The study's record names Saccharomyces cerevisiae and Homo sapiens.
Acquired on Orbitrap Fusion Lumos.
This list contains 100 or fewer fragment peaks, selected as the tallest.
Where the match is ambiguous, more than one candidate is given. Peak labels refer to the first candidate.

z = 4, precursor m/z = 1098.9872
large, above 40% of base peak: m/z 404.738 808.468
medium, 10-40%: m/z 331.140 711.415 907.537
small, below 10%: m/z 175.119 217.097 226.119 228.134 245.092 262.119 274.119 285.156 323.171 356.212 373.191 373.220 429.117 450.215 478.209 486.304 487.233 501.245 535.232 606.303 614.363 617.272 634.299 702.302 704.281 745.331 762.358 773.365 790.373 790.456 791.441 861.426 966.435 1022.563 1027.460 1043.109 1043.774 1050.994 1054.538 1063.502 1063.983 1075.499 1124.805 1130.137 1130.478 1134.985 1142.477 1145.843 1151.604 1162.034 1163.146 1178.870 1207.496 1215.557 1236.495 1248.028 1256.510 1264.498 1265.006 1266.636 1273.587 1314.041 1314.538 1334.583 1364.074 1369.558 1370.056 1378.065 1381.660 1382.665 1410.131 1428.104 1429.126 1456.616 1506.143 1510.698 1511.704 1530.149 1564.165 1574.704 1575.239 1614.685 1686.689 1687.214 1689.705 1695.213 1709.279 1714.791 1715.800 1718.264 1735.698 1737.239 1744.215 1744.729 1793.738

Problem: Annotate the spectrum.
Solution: {"175.119": "y1", "226.119": "int. PQ", "228.134": "int. VQ", "245.092": "b2-NH3", "262.119": "b2", "285.156": "int. GVQ", "323.171": "int. PPQ", "331.140": "b3-H3PO4", "356.212": "y6++", "373.220": "y3", "404.738": "y7++", "429.117": "b3", "478.209": "b4-H3PO4", "486.304": "y4", "535.232": "b5-H3PO4", "614.363": "y5", "634.299": "b6-H3PO4", "711.415": "y6", "762.358": "b7-H3PO4", "790.456": "y7-H2O", "791.441": "y7-NH3", "808.468": "y7", "861.426": "b8-H3PO4", "907.537": "y8", "1022.563": "y9", "1043.109": "b28+++", "1151.604": "y10", "1162.034": "y20++", "1266.636": "y11", "1381.660": "y12", "1382.665": "y12 13C", "1510.698": "y13", "1511.704": "y13 13C", "1564.165": "b28++", "1714.791": "y15", "1715.800": "y15 13C"}

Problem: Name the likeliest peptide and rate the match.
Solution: FNS[Phospho]FGVQVGDDSLESHGITLHNEDGFEDDEDVPPQLPTR
Probability: 0.95